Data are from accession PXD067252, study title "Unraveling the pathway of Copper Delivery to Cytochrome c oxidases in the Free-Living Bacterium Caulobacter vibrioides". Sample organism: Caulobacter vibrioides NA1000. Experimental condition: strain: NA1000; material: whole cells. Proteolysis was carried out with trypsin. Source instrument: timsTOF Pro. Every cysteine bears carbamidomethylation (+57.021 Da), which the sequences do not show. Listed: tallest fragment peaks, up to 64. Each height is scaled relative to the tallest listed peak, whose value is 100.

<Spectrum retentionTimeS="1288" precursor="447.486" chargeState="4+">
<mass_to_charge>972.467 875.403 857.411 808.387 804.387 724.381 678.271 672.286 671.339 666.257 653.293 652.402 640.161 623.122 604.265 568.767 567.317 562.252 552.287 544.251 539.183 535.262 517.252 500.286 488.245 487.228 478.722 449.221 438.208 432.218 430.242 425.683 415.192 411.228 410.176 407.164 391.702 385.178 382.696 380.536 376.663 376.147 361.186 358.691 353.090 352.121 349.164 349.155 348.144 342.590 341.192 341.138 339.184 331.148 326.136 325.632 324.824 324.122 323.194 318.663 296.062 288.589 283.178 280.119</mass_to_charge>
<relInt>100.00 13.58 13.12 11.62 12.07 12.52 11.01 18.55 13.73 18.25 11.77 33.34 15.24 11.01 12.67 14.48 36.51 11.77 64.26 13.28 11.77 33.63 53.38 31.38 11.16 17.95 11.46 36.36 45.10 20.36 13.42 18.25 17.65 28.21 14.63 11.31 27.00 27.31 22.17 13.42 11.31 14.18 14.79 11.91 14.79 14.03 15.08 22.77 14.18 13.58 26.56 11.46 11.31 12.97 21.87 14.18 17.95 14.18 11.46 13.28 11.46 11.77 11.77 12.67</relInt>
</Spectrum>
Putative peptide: LKPLAEYPADHPNHGK, 0.90
Mods: none | Theoretical neutral mass: 1785.9162 Da | Matched intensity: 30% | Backbone bonds with an ion: 5 of 15 | Observed mass: 1785.915 Da | Residues whose order the peaks leave open: L1-E6, A9-H11, P12-N13, H14-K16
Annotated peaks:
324.824: y9^3+
341.192: y3
349.164: internal HPN
438.208: y8^2+
535.262: y5-NH3
552.287: y5
652.402: b6
671.339: internal PLAEYP
857.411: y8-H2O
875.403: y8
972.467: y9